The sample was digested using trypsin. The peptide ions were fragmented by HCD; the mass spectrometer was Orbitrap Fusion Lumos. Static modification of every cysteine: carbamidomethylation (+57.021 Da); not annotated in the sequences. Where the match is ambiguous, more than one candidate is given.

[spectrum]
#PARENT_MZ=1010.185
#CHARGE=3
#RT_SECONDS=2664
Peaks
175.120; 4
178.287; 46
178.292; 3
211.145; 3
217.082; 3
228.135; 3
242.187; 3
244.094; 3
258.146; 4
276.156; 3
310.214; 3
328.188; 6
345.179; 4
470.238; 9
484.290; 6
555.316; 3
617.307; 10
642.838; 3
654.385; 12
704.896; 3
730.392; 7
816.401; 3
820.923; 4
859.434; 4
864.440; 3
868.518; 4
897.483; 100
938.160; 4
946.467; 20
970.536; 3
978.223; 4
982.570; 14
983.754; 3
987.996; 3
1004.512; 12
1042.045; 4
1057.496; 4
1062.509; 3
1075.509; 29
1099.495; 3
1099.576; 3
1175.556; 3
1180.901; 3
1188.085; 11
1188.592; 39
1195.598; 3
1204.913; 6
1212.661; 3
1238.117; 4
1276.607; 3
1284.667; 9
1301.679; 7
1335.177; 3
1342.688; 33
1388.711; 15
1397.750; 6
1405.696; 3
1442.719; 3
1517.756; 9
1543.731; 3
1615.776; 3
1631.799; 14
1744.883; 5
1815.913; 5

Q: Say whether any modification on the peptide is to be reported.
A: No reportable modification.

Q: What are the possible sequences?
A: SEKPLVTLNCAALNESLLESELFGHEK
Conf.: 99%

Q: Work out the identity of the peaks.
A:
ion	m/z
int(PL)	211.15
b2	217.08
int(LN)	228.14
int(NE)	244.09
y2-H2O	258.15
y2	276.16
int(PLV)	310.21
b3	345.18
y4	470.24
b5	555.32
y5	617.31
b12++	642.84
b6	654.39
y6	730.39
y14++	816.40
b15++	820.92
y7	859.43
b16++	864.44
b8	868.52
y25+++	938.16
y8	946.47
b9	982.57
prec-NH3+++	1004.51
b19++	1042.05
y9-H2O	1057.50
y9	1075.51
y21++	1188.09
y10	1188.59
b12	1284.67
y11	1301.68
y24++	1342.69
y12	1388.71
b13	1397.75
y13	1517.76
y14	1631.80
y15	1744.88
y16	1815.91